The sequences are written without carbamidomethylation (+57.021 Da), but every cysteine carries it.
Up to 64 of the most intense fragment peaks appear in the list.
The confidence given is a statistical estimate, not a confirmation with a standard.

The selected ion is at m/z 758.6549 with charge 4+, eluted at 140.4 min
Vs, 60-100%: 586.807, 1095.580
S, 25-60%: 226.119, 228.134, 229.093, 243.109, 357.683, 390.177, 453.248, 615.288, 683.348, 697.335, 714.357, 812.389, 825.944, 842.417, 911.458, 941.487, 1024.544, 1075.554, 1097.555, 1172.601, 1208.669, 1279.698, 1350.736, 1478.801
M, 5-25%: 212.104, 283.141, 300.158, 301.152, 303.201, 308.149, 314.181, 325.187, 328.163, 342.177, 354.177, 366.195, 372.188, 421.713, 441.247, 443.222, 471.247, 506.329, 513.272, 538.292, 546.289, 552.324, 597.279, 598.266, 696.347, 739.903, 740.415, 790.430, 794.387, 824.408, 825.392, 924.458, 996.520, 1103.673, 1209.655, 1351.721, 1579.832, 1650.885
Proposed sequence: QNFPQVQVVGGNIATGAAALALVEHGADGVK, probability 0.99
Modified residues: none | Monoisotopic mass: 3030.5887 Da | Precursor error: +0.6 ppm | Share of listed intensity explained: 67% | Bonds covered: 20 of 30 | Protein: Inosine-5'-monophosphate dehydrogenase (guaB, Q1LND2) | Neutral mass: 3030.590 Da | Residues whose order the peaks leave open: Q1-N2, P4-Q5, G10-I13, G16-A17, G26-D28, G29-K31
Peak annotations: 226.119 = internal-PQ, 228.134 = internal-QV, 229.093 = internal-GGN, 243.109 = b2, 301.152 = internal-ATGA, 303.201 = y3, 325.187 = internal-PQV, 328.163 = internal-VGGN, 342.177 = y7++, 390.177 = b3, 453.248 = internal-PQVQ, 546.289 = y6, 597.279 = b5-H2O, 598.266 = b5-NH3, 615.288 = b5, 683.348 = y7, 696.347 = b6-H2O, 697.335 = b6-NH3, 714.357 = b6, 739.903 = y16++, 790.430 = y17++, 794.387 = y8-H2O, 812.389 = y8, 824.408 = b7-H2O, 825.392 = b7-NH3, 825.944 = y18++, 842.417 = b7, 911.458 = y9, 924.458 = b8-NH3, 941.487 = b8, 996.520 = y22++, 1024.544 = y10, 1095.580 = y11, 1208.669 = y12, 1279.698 = y13, 1350.736 = y14, 1478.801 = y16, 1579.832 = y17, 1650.885 = y18

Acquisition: Biological source: Cupriavidus metallidurans CH34. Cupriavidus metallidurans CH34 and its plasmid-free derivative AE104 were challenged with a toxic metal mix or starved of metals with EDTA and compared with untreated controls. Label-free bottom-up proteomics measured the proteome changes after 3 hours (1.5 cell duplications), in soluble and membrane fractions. Recorded for this sample: medium: Tris-buffered mineral salt medium with sodium gluconate. Proteolysis was carried out with trypsin. Spectra were acquired by HCD fragmentation; the instrument was Orbitrap Exploris 480.